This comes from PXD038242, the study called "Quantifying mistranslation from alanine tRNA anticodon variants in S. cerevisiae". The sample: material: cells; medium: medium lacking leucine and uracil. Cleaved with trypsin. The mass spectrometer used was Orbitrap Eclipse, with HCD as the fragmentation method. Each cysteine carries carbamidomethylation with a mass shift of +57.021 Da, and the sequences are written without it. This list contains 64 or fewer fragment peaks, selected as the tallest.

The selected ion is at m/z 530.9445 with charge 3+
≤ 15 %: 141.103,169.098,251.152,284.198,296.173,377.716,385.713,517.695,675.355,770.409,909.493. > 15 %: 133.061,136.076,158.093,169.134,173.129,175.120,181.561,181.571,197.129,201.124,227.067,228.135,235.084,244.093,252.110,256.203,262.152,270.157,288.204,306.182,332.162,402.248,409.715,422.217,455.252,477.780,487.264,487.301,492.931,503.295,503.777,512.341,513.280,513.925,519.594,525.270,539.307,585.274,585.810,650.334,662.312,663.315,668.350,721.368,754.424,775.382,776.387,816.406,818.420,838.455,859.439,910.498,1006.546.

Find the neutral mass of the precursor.
Multiplying (m/z − 1.00728) by 3 gives a neutral mass of 1589.812 Da.

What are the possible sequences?
NHK(ac)YPAK(ac)EHNLR 0.90

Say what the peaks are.
* 136.076 = Imm-Y
* 158.093 = y1-NH3+
* 175.120 = y1+
* 235.084 = b2-NH3+
* 252.110 = b2+
* 270.157 = y4++
* 288.204 = y2+
* 332.162 = int YPA
* 402.248 = y3+
* 422.217 = b3+
* 455.252 = y7++
* 492.931 = y11+++
* 503.777 = y8++
* 525.270 = p-NH3+++
* 539.307 = y4+
* 585.274 = b4+
* 650.334 = y5-H2O+
* 668.350 = y5+
* 838.455 = y6+
* 909.493 = y7+
* 1006.546 = y8+